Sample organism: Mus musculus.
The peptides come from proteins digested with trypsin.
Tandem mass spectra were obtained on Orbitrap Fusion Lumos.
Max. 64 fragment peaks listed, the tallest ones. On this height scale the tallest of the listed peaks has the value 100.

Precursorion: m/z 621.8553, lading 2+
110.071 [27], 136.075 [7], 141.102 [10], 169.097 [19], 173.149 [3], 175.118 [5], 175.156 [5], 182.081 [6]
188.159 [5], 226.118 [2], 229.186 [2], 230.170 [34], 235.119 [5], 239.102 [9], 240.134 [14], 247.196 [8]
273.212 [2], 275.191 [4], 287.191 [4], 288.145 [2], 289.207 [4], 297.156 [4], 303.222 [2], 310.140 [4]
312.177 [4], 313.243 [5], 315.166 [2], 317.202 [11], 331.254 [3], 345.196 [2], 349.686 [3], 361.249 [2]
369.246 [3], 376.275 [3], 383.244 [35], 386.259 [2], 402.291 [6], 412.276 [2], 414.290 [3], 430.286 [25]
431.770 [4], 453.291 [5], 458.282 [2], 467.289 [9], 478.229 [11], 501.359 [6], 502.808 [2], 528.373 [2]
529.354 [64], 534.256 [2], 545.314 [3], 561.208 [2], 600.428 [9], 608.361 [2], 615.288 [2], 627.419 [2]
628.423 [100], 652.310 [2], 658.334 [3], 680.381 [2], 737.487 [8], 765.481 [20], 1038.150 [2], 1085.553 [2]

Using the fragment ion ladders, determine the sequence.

A neutral mass of 1241.696 Da follows from the precursor at m/z 621.8553 with charge 2+.

Starting from water plus a proton (19.018), the y series reads from the C-terminus:
y1 182.081: +163.063 = Y
y2 239.102: +57.021 = G
y3 310.140: +71.038 = A
y5 478.229: +168.089 = possibly A + P
y6 615.288: +137.059 = H
Taking the last y ion from MH+ leaves 627.42 = a stretch of undetermined residues

b series, reading in from the N-terminus, initial value a proton (1.007):
b1 317.202: +316.195 = S with the terminal +229.16
b2 430.286: +113.084 = L/I
b3 529.354: +99.068 = V
b4 628.423: +99.069 = V
b5 765.481: +137.058 = H

That gives [TMT6plex]-SLVVH[gap 168.089]AGY; these steps do not settle the rest. L is written for L/I.

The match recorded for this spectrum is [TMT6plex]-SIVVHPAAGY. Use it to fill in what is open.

168.089 = PA (calculated 168.090)
The whole peptide comes to 1241.697 Da, against 1241.696 measured.

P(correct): 99%
Labelled peaks: y1 (182.081) | y2 (239.102) | y3 (310.140) | y5 (478.229) | y6 (615.288) | b1 (317.202) | b2 (430.286) | b3 (529.354) | b4 (628.423) | b5 (765.481) | b5++ (383.244) | b6++ (431.770) | b7++ (467.289) | b8++ (502.808) | b2-H2O (412.276) | b7-H2O++ (458.282) | a1 (289.207) | a2 (402.291) | a3 (501.359) | a4 (600.428) | a5 (737.487) | internal PA-CO (141.102) | internal PA (169.097) | internal HP (235.119) | internal PAA (240.134) | internal PAAG (297.156) | H immonium (110.071) | Y immonium (136.075) | whole tag (230.170)